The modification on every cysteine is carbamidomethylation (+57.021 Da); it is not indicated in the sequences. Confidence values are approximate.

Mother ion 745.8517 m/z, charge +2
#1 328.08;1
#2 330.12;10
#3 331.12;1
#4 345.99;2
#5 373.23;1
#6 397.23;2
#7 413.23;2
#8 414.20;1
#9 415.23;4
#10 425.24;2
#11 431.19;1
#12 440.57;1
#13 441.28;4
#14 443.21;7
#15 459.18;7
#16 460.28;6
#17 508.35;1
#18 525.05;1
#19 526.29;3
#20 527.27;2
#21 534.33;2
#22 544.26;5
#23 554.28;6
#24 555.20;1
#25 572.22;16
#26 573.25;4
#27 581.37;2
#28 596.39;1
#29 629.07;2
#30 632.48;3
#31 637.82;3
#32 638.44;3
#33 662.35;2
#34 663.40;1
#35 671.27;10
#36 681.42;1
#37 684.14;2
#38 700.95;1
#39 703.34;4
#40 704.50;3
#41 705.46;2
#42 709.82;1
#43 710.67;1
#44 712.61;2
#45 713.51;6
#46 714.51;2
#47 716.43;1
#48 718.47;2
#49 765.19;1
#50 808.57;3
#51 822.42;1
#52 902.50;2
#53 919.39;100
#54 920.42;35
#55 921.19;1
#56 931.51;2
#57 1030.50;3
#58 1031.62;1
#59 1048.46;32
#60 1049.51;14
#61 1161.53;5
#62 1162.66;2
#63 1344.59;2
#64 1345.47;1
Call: TDLIEPCQNCIK
Match confidence: confident
Alternatives: none found
Mods: only the fixed ones
Monoisotopic mass: 1489.6905 Da
Share of listed intensity explained: 73%
Protein's organism: Mesomycoplasma hyopneumoniae
Precursor neutral mass: 1489.689 Da
Residues the ladder does not order: T1-D2, P6-C7, N9-I11
Labelled peaks:
ion	m/z
b3	330.12
a4	415.23
b4	443.21
y4	534.33
a5	544.26
b5-H2O	554.28
b5-H2O isotope	555.20
b5	572.22
b5 isotope	573.25
y10^2	637.82
y5	662.35
y5 isotope	663.40
y7-NH3	902.50
y7	919.39
y7 isotope	920.42
y8-H2O	1030.50
y8-H2O isotope	1031.62
y8	1048.46
y8 isotope	1049.51
y9	1161.53
y9 isotope	1162.66
b11	1344.59
b11 isotope	1345.47

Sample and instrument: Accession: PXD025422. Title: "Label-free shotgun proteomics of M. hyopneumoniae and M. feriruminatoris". The study covers Mesomycoplasma hyopneumoniae 232 and Mycoplasma feriruminatoris. Conditions of this sample: strain: 232; material: cells; medium: Hayflick medium without glucose with 0.5% sodium pyruvate; time: 48 h growth. The enzyme used for digestion was trypsin. The instrument was LTQ Orbitrap Velos, and the fragmentation method was CID. Fragments were measured at unit resolution, so match them within 0.5 m/z.